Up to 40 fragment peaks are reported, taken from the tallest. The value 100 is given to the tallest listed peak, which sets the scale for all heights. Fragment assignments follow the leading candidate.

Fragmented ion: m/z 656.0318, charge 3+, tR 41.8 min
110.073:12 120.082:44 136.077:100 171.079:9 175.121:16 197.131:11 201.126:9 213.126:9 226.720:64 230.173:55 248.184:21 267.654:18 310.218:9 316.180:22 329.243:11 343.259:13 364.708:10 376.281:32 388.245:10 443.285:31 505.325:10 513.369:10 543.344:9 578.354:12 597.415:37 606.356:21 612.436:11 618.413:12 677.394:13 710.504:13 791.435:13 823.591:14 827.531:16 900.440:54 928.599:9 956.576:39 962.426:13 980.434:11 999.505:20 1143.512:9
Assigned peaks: {"imm. Y": 136.08, "y1": 175.12, "intact tag": 230.17, "int(LPV)": 310.22, "b2": 388.25, "y5": 597.42, "y6": 710.50, "y7": 823.59, "b7-H2O": 962.43, "b7": 980.43, "b8": 1143.51}
Sequence: (tmt)-SAM(ox)NDESYILPVLLR
Probability correct: 90%
Also possible: nothing close
Modifications: a TMT 6/10/11-plex tag on the N-terminus and oxidation on M3; Formula: C84[13C]4H145N20[15N]O27S; Calculated monoisotopic mass: 1965.0444 Da; Mass error: +14.8 ppm; Cleavages seen: 6 of 14; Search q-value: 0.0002; Neutral mass: 1965.074 Da

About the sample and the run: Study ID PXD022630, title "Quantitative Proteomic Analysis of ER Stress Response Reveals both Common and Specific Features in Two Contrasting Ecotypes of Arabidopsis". Sample species: Arabidopsis thaliana. Sample conditions: material: whole seedlings. Proteins were proteolysed with trypsin. Which instrument and fragmentation? Q Exactive and HCD.